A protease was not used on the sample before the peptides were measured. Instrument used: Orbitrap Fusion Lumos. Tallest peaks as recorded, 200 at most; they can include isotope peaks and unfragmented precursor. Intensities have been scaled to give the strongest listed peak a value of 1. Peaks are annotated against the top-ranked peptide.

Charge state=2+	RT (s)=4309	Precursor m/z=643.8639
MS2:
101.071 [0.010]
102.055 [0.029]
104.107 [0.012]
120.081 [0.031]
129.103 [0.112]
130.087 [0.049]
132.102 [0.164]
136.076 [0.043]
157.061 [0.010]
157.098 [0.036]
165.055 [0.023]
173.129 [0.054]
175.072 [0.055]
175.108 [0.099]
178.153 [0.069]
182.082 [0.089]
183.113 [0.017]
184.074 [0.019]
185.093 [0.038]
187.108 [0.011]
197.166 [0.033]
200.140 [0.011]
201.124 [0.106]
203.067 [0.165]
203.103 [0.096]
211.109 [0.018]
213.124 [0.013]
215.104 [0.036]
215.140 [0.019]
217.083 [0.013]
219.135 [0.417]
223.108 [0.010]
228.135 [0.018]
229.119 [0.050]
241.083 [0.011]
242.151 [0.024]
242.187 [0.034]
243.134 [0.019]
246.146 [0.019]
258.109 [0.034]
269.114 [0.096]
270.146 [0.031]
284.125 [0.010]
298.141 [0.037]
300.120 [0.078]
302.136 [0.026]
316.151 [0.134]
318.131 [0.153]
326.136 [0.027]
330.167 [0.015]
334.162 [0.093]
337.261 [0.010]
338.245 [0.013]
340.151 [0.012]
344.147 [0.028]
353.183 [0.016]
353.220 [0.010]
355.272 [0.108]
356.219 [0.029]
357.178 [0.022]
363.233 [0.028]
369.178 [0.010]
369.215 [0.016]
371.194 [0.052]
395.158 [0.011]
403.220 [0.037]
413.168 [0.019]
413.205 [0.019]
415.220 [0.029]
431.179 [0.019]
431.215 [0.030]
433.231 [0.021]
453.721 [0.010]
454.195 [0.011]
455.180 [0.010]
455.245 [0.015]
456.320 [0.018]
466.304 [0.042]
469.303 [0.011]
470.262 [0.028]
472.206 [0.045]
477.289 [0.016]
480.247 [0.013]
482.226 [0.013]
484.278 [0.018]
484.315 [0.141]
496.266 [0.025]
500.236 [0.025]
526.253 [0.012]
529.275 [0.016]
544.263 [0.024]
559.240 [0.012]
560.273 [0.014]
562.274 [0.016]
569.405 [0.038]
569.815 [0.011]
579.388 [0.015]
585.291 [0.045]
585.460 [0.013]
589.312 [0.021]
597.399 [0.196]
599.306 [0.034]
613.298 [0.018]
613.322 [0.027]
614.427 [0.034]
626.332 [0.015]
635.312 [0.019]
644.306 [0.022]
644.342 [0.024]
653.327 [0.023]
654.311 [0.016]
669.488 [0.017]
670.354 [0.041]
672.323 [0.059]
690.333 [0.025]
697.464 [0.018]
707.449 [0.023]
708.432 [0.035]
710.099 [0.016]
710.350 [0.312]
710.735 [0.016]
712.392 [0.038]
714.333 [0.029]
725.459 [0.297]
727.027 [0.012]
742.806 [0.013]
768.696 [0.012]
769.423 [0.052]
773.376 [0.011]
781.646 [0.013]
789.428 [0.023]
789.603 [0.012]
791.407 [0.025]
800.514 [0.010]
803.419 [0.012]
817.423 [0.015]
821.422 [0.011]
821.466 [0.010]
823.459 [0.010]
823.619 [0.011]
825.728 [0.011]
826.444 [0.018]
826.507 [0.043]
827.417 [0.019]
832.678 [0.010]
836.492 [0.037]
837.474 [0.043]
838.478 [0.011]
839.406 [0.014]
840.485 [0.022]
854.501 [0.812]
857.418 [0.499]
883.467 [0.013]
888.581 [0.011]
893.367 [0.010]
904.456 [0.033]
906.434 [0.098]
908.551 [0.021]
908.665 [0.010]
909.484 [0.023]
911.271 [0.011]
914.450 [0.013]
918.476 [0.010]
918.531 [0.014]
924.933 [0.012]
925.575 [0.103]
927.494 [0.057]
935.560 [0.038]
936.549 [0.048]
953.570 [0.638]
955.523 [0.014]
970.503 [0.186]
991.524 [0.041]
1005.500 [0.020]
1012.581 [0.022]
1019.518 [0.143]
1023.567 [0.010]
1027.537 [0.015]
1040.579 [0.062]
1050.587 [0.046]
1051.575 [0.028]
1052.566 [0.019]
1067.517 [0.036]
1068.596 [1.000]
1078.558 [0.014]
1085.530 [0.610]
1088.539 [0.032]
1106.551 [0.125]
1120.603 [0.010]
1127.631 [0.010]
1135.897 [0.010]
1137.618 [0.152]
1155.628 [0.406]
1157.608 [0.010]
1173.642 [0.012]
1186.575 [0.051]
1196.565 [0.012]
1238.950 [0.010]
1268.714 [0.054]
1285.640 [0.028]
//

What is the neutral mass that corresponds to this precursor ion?
1285.713 Da, found by subtracting 1.00728 from the m/z and multiplying the difference by 2.

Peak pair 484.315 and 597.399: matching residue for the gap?
A residue mass of 113.084, that of leucine or isoleucine (L/I), matches the observed gap of 113.084.

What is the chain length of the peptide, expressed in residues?
Its length is 11 residues.

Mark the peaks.
101.071 = imm(Q) | 102.055 = imm(E) | 132.102 = y1 | 175.072 = int DS-CO | 187.108 = int VD-CO | 201.124 = y2-H2O | 203.067 = int DS | 211.109 = int EV-H2O | 215.104 = int VD | 215.140 = int LE-CO | 219.135 = y2 | 229.119 = int EV | 242.151 = int LQ | 242.187 = b2 | 243.134 = int LE | 258.109 = int QE | 284.125 = int VDS-H2O | 302.136 = int VDS | 316.151 = y3-H2O | 326.136 = int EVD-H2O | 334.162 = y3 | 337.261 = b3-H2O | 338.245 = b3-NH3 | 344.147 = int EVD | 353.183 = int ELQ-H2O | 355.272 = b3 | 356.219 = int LLE | 357.178 = int QEV | 363.233 = b6^2 | 371.194 = int ELQ | 415.220 = y4-H2O | 431.179 = int EVDS | 433.231 = y4 | 456.320 = a4 | 466.304 = b4-H2O | 469.303 = int LLEL | 470.262 = int LQEV | 472.206 = int QEVD | 477.289 = b8^2 | 484.278 = int LELQ | 484.315 = b4 | 500.236 = int ELQE | 544.263 = y5-H2O | 562.274 = y5 | 569.405 = a5 | 579.388 = b5-H2O | 597.399 = b5 | 672.323 = y6-H2O | 690.333 = y6 | 697.464 = a6 | 707.449 = b6-H2O | 708.432 = b6-NH3 | 725.459 = b6 | 803.419 = y7 | 826.507 = a7 | 836.492 = b7-H2O | 837.474 = b7-NH3 | 838.478 = b7-NH3 isotope | 854.501 = b7 | 914.450 = y8-H2O | 925.575 = a8 | 935.560 = b8-H2O | 936.549 = b8-NH3 | 953.570 = b8 | 1027.537 = y9-H2O | 1050.587 = b9-H2O | 1051.575 = b9-NH3 | 1068.596 = b9 | 1127.631 = a10 | 1137.618 = b10-H2O | 1155.628 = b10

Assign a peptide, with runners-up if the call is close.
KLLELQEVDSL
Assignment confidence: very strong, 99%
Looks chimeric with: TTDLFGRDLSY (2+), giving 182.082 = y1 | 203.103 = b2 | 269.114 = y2 | 318.131 = b3 | 431.215 = b4 | 653.327 = y5 | 710.350 = y6 | 791.407 = b7 | 857.418 = y7 | 906.434 = b8 | 970.503 = y8 | 1019.518 = b9 | 1085.530 = y9 | 1106.551 = b10 | 1186.575 = y10